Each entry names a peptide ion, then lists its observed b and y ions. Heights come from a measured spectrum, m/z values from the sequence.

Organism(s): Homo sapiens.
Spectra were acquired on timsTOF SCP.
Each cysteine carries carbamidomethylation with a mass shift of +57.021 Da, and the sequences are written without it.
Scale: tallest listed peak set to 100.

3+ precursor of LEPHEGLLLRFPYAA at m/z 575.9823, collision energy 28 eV
pico m/z 477.246, int. 45.9 "b4";
pico m/z 579.835, int. 78.7 "b10^2";
pico m/z 606.288, int. 72.9 "b5";
pico m/z 653.369, int. 100.0 "b11^2";
pico m/z 663.310, int. 88.5 "b6";
pico m/z 701.896, int. 39.4 "b12^2";
pico m/z 724.378, int. 63.1 "y6";
pico m/z 742.406, int. 81.2 "y13^2";
pico m/z 776.394, int. 8.2 "b7";
pico m/z 783.427, int. 54.9 "b13^2";
pico m/z 818.946, int. 74.6 "b14^2";
pico m/z 837.462, int. 35.3 "y7";
pico m/z 889.478, int. 37.7 "b8"

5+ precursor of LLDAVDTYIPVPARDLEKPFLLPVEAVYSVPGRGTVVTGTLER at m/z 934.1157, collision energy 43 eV
pico m/z 227.175, int. 66.7 "b2";
pico m/z 342.202, int. 46.9 "b3";
pico m/z 413.239, int. 55.6 "b4";
pico m/z 512.308, int. 100.0 "b5";
pico m/z 575.315, int. 26.6 "y5";
pico m/z 627.335, int. 30.4 "b6";
pico m/z 671.875, int. 45.4 "y13^2";
pico m/z 676.362, int. 46.9 "y6";
pico m/z 721.410, int. 33.8 "y14^2";
pico m/z 728.383, int. 25.1 "b7";
pico m/z 764.926, int. 62.8 "y15^2";
pico m/z 775.431, int. 51.7 "y7";
pico m/z 846.457, int. 35.7 "y16^2";
pico m/z 876.980, int. 67.6 "b16^2";
pico m/z 891.446, int. 32.9 "b8";
pico m/z 895.992, int. 72.5 "y17^2";
pico m/z 931.510, int. 39.6 "y18^2";
pico m/z 996.031, int. 22.7 "y19^2";
pico m/z 1005.549, int. 35.3 "b18^2";
pico m/z 1045.566, int. 54.6 "y20^2";
pico m/z 1054.075, int. 71.5 "b19^2";
pico m/z 1094.092, int. 62.8 "y21^2";
pico m/z 1127.609, int. 24.6 "b20^2";
pico m/z 1150.634, int. 53.1 "y22^2";
pico m/z 1184.152, int. 46.4 "b21^2";
pico m/z 1329.237, int. 30.9 "y25^2"

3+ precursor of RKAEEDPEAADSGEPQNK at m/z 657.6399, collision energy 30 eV
pico m/z 365.180, int. 35.8 "b6^2";
pico m/z 380.185, int. 42.4 "y7^2";
pico m/z 437.699, int. 4.1 "y8^2";
pico m/z 473.217, int. 23.9 "y9^2";
pico m/z 478.228, int. 29.6 "b8^2";
pico m/z 486.267, int. 44.4 "y4";
pico m/z 508.736, int. 60.9 "y10^2";
pico m/z 513.746, int. 13.6 "b9^2";
pico m/z 549.265, int. 44.0 "b10^2";
pico m/z 606.778, int. 100.0 "b11^2";
pico m/z 614.326, int. 37.0 "b5";
pico m/z 615.310, int. 38.3 "y5";
pico m/z 621.784, int. 8.6 "y12^2";
pico m/z 672.331, int. 35.8 "y6";
pico m/z 729.353, int. 40.7 "b6";
pico m/z 743.818, int. 12.3 "y14^2";
pico m/z 759.363, int. 18.5 "y7";
pico m/z 874.390, int. 44.8 "y8";
pico m/z 945.427, int. 46.5 "y9";
pico m/z 955.448, int. 34.2 "b8";
pico m/z 1016.464, int. 31.3 "y10";
pico m/z 1026.485, int. 17.7 "b9"

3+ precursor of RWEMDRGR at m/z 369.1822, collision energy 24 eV
pico m/z 232.140, int. 40.0 "y2";
pico m/z 317.658, int. 92.8 "y5^2";
pico m/z 343.188, int. 94.4 "b2";
pico m/z 382.179, int. 64.8 "y6^2";
pico m/z 472.230, int. 100.0 "b3";
pico m/z 475.219, int. 92.8 "y7^2";
pico m/z 634.309, int. 74.4 "y5";
pico m/z 718.298, int. 79.2 "b5";
pico m/z 763.352, int. 53.6 "y6";
pico m/z 874.399, int. 7.2 "b6"

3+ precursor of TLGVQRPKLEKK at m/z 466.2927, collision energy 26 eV
pico m/z 272.160, int. 14.3 "b3";
pico m/z 404.250, int. 13.7 "y3";
pico m/z 513.825, int. 45.5 "y8^2";
pico m/z 517.334, int. 25.8 "y4";
pico m/z 561.835, int. 29.3 "b10^2";
pico m/z 563.359, int. 39.2 "y9^2";
pico m/z 591.870, int. 100.0 "y10^2";
pico m/z 625.883, int. 50.3 "b11^2";
pico m/z 648.411, int. 36.3 "y11^2";
pico m/z 742.482, int. 13.4 "y6";
pico m/z 752.441, int. 29.9 "b7";
pico m/z 880.536, int. 18.8 "b8"

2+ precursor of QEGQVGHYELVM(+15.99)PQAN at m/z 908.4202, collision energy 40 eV
pico m/z 315.130, int. 15.7 "b3";
pico m/z 332.156, int. 21.9 "y3";
pico m/z 429.209, int. 100.0 "y4";
pico m/z 443.188, int. 20.3 "b4";
pico m/z 576.245, int. 14.1 "y5";
pico m/z 599.278, int. 29.3 "b6";
pico m/z 736.337, int. 15.5 "b7";
pico m/z 788.397, int. 22.4 "y7";
pico m/z 1028.443, int. 5.6 "b9";
pico m/z 1141.527, int. 13.9 "b10";
pico m/z 1240.596, int. 22.7 "b11";
pico m/z 1387.631, int. 13.1 "b12";
pico m/z 1687.774, int. 2.4 "y15"

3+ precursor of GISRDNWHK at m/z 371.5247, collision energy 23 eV
pico m/z 284.172, int. 12.2 "y2";
pico m/z 414.246, int. 22.4 "b4";
pico m/z 428.215, int. 18.3 "y6^2";
pico m/z 470.251, int. 5.0 "y3";
pico m/z 471.731, int. 100.0 "y7^2";
pico m/z 483.731, int. 16.3 "b8^2";
pico m/z 528.273, int. 16.8 "y8^2";
pico m/z 529.273, int. 15.5 "b5";
pico m/z 584.294, int. 13.6 "y4";
pico m/z 643.316, int. 10.3 "b6";
pico m/z 699.321, int. 12.4 "y5";
pico m/z 829.395, int. 3.6 "b7"

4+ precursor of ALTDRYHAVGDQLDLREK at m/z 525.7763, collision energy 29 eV
pico m/z 401.203, int. 41.9 "b4";
pico m/z 429.217, int. 59.4 "b7^2";
pico m/z 432.257, int. 54.8 "y3";
pico m/z 464.735, int. 100.0 "b8^2";
pico m/z 514.270, int. 78.7 "b9^2";
pico m/z 537.283, int. 79.3 "y9^2";
pico m/z 542.780, int. 98.7 "b10^2";
pico m/z 545.341, int. 96.1 "y4";
pico m/z 557.304, int. 39.4 "b5";
pico m/z 586.817, int. 46.5 "y10^2";
pico m/z 600.294, int. 25.2 "b11^2";
pico m/z 660.367, int. 82.6 "y5";
pico m/z 664.323, int. 54.2 "b12^2";
pico m/z 690.865, int. 5.8 "y12^2";
pico m/z 773.452, int. 32.9 "y6";
pico m/z 778.379, int. 38.7 "b14^2";
pico m/z 857.426, int. 35.5 "b7";
pico m/z 901.510, int. 47.8 "y7";
pico m/z 928.464, int. 95.5 "b8";
pico m/z 1016.537, int. 45.2 "y8";
pico m/z 1073.559, int. 47.1 "y9";
pico m/z 1172.627, int. 49.0 "y10"

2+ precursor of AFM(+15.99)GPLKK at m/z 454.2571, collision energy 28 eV
pico m/z 219.113, int. 51.5 "b2";
pico m/z 275.208, int. 57.1 "y2";
pico m/z 366.148, int. 33.7 "b3";
pico m/z 388.292, int. 50.0 "y3";
pico m/z 485.345, int. 53.6 "y4";
pico m/z 542.366, int. 100.0 "y5";
pico m/z 633.307, int. 33.2 "b6";
pico m/z 689.401, int. 82.7 "y6";
pico m/z 836.470, int. 50.0 "y7"

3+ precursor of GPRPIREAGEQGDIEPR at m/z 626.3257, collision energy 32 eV
pico m/z 272.172, int. 100.0 "y2";
pico m/z 514.298, int. 19.9 "y4";
pico m/z 532.286, int. 39.6 "b10^2";
pico m/z 629.325, int. 29.3 "y5";
pico m/z 682.339, int. 43.1 "b13^2";
pico m/z 686.347, int. 36.6 "y6";
pico m/z 803.403, int. 72.7 "b15^2";
pico m/z 814.405, int. 30.9 "y7"

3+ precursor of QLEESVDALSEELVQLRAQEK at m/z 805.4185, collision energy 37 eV
pico m/z 242.150, int. 75.9 "b2";
pico m/z 371.193, int. 49.1 "b3";
pico m/z 500.235, int. 57.1 "b4";
pico m/z 686.336, int. 67.9 "b6";
pico m/z 715.386, int. 76.8 "y12^2";
pico m/z 744.436, int. 76.8 "y6";
pico m/z 771.928, int. 76.8 "y13^2";
pico m/z 801.362, int. 64.3 "b7";
pico m/z 864.960, int. 75.0 "y15^2";
pico m/z 958.010, int. 100.0 "y17^2";
pico m/z 971.563, int. 43.8 "y8";
pico m/z 985.484, int. 72.3 "b9";
pico m/z 1006.021, int. 76.8 "b18^2";
pico m/z 1022.531, int. 78.6 "y18^2";
pico m/z 1087.053, int. 54.4 "y19^2"

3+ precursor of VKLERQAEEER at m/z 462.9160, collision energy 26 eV
pico m/z 304.162, int. 50.6 "y2";
pico m/z 433.204, int. 52.8 "y3";
pico m/z 562.247, int. 14.2 "y4";
pico m/z 580.289, int. 100.0 "y9^2";
pico m/z 644.336, int. 59.1 "y10^2";
pico m/z 761.342, int. 34.7 "y6"

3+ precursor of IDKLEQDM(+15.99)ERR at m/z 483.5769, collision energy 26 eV
pico m/z 425.695, int. 97.9 "y6^2";
pico m/z 470.297, int. 68.1 "b4";
pico m/z 490.217, int. 100.0 "y7^2";
pico m/z 546.759, int. 84.7 "y8^2";
pico m/z 607.298, int. 37.5 "y4";
pico m/z 610.806, int. 86.1 "y9^2";
pico m/z 668.320, int. 66.0 "y10^2"